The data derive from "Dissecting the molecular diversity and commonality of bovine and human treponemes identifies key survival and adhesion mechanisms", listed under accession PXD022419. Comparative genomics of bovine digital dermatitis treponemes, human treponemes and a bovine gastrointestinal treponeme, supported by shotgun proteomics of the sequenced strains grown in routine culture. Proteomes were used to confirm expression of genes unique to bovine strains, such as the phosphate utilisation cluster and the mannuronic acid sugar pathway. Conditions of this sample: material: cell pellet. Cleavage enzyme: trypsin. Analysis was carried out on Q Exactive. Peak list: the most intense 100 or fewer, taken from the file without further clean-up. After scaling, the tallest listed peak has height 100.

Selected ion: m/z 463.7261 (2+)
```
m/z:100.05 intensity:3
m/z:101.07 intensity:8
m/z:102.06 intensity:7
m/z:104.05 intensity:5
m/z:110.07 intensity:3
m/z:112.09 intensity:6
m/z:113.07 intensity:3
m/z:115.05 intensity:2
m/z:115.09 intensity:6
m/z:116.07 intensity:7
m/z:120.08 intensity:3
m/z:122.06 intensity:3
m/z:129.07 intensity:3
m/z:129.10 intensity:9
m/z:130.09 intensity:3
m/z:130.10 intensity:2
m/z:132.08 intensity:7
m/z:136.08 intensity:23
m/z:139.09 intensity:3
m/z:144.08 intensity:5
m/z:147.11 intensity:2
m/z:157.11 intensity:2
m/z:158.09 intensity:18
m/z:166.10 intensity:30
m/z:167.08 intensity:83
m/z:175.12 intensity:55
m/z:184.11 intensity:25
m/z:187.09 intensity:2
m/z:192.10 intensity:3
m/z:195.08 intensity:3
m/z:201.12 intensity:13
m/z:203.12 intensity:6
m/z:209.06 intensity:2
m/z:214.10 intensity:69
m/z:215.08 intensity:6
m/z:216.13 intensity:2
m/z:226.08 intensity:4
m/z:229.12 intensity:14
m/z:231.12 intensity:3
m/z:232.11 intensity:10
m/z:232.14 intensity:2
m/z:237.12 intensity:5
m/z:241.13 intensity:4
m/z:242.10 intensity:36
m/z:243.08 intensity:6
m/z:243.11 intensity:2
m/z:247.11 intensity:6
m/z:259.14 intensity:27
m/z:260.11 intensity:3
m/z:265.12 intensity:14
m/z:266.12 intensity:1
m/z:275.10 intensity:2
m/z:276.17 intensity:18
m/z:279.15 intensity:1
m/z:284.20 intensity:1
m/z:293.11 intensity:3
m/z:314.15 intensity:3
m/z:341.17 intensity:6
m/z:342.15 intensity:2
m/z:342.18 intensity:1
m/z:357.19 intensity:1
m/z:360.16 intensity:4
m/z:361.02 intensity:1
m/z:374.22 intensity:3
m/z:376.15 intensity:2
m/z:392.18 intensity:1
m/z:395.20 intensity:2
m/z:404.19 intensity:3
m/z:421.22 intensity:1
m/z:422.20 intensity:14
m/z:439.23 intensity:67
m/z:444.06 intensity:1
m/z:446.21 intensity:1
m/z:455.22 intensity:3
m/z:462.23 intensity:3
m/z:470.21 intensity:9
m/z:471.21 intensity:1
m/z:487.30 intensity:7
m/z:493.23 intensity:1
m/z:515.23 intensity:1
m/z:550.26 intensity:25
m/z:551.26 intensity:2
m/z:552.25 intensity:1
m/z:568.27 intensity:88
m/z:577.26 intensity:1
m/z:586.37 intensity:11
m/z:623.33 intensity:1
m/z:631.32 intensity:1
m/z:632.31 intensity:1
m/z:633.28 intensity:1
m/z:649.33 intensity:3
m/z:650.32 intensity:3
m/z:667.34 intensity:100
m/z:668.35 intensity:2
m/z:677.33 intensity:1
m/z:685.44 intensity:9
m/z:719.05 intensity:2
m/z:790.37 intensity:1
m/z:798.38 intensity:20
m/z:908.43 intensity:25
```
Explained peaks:
  175.12 y1 +R
  276.17 y2 +T
  439.23 y3 +Y
  568.27 y4 +E
  667.34 y5 +V
  798.38 y6 +M
  260.11 b2 +QM
  157.11 y1-H2O
  158.09 y1-NH3
  259.14 y2-NH3
  421.22 y3-H2O
  422.20 y3-NH3
  550.26 y4-H2O
  649.33 y5-H2O
  650.32 y5-NH3
  242.10 b2-H2O
  243.08 b2-NH3
  341.17 b3-H2O
  342.15 b3-NH3
  470.21 b4-H2O
  633.28 b5-H2O
  101.07 a1
  232.11 a2
  201.12 VE-CO internal
  203.12 MV-CO internal
  229.12 VE internal
  231.12 MV internal
  237.12 YT-CO internal
  247.11 YT-H2O internal
  265.12 YT internal
  275.10 EY-H2O internal
  293.11 EY internal
  392.18 VEY internal
  493.23 VEYT internal
  102.06 imm E
  104.05 imm M
  112.09 imm R-NH3
  136.08 imm Y
  266.12 YT internal+i
  471.21 b4-H2O+i
  551.26 y4-H2O+i
  668.35 y5+i
Candidate: QMVEYTR
How sure: 99%
Molecular formula: C39H63N11O13S | Calculated mass: 925.4328 Da | Matched intensity: 62% | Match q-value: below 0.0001 | Measured neutral mass: 925.438 Da | Residues the ladder does not order: none